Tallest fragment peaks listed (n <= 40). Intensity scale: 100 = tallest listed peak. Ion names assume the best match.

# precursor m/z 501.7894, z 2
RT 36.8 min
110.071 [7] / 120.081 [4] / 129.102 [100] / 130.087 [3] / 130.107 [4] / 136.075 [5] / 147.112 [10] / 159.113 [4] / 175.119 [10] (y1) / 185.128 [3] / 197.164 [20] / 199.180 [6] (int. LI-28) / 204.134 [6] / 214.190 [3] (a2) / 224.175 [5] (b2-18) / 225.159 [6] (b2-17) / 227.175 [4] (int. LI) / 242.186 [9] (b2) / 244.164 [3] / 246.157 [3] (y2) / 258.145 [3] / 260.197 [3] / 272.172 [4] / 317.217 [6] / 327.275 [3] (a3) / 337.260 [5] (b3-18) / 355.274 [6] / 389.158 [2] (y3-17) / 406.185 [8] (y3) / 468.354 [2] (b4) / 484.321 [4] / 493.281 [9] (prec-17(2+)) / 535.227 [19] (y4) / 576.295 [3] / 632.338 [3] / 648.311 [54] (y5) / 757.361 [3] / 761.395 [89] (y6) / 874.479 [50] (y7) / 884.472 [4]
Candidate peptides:
- KLILEC(cam)AR [0.99]
PTMs: carbamidomethylation on C6
Molecular formula: C43H79N13O12S
Theoretical neutral mass: 1001.5692 Da
Precursor error: -4.9 ppm
Backbone bonds with an ion: 7 of 7
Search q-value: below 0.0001
Source protein: Transketolase (Tkt, G3GUU5)
Protein positions: 543-550
Taxon: Cricetulus griseus

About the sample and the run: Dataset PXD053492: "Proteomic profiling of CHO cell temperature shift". Derived from Cricetulus griseus. The sample: strain: CHO-K1 (monoclonal antibody producing); material: cells; medium: SFM-II; treatment: temperature shift to 31 °C. Protease used: trypsin. Acquisition details: instrument Orbitrap Eclipse, fragmentation HCD.